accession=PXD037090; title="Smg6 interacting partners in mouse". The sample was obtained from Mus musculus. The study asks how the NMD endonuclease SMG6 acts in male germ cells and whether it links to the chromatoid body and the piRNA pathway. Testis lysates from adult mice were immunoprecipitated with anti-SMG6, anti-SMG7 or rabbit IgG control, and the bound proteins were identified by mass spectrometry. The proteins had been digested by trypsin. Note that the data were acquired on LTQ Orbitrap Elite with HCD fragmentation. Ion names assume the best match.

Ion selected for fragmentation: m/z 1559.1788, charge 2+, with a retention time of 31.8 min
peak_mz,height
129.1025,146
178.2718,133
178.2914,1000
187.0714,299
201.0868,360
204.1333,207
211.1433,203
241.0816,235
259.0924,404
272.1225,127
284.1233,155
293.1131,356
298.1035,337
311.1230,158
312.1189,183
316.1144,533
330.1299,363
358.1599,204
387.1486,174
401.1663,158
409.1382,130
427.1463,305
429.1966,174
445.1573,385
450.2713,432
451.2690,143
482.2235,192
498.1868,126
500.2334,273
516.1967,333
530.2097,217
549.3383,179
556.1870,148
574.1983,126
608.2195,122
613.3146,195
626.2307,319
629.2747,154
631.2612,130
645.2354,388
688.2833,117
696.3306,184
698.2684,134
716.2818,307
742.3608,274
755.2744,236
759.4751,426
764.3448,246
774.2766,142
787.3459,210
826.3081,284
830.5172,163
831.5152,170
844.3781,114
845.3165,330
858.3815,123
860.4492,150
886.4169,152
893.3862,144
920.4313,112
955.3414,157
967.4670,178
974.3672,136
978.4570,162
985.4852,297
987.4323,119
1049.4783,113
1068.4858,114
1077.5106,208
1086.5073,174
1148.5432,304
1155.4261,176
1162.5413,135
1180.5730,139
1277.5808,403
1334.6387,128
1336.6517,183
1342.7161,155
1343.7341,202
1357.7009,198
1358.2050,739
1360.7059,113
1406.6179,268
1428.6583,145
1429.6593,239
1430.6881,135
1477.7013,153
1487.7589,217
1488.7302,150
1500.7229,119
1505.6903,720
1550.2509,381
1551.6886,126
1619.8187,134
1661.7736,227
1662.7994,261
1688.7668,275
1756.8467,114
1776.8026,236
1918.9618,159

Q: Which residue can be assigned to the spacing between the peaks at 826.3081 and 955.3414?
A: The gap amounts to 129.0333; the matching residue is glutamate (E) at residue mass 129.0426.

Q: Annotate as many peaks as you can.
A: y2 +EY (311.1230) | y5 +EGE (626.2307) | y6 +E (755.2744) | y7 +A (826.3081) | y8 +E (955.3414) | y10 +EA (1155.4261) | b3 +EDL (358.1599) | b4 +A (429.1966) | b5 +A (500.2334) | b6 +L (613.3146) | b7 +E (742.3608) | b9 +KD (985.4852) | b10 +Y (1148.5432) | b11 +E (1277.5808) | b12 +E (1406.6179) | b13 +V (1505.6903) | b15 +GV (1661.7736) | b16 +D (1776.8026) | y2-H2O (293.1131) | y5-H2O (608.2195) | b5-H2O (482.2235) | b9-H2O (967.4670) | a13 (1477.7013) | int. GVD (272.1225) | int. EEG-H2O (298.1035) | int. EAE-H2O (312.1189) | int. EEG (316.1144) | int. EAE (330.1299) | int. AEEG (387.1486) | int. EAEA (401.1663) | int. EEGE (445.1573)

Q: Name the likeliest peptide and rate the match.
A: EDLAALEKDYEEVGVDSVEAEAEEGEEY
Probability: 99%
Lower-ranked matches: none in contention

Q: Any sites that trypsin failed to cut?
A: 1 in total, after K8.

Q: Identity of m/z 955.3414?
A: m/z 955.3414 is assigned as y8, that is, the last 8 residues (EAEEGEEY), charge 1+.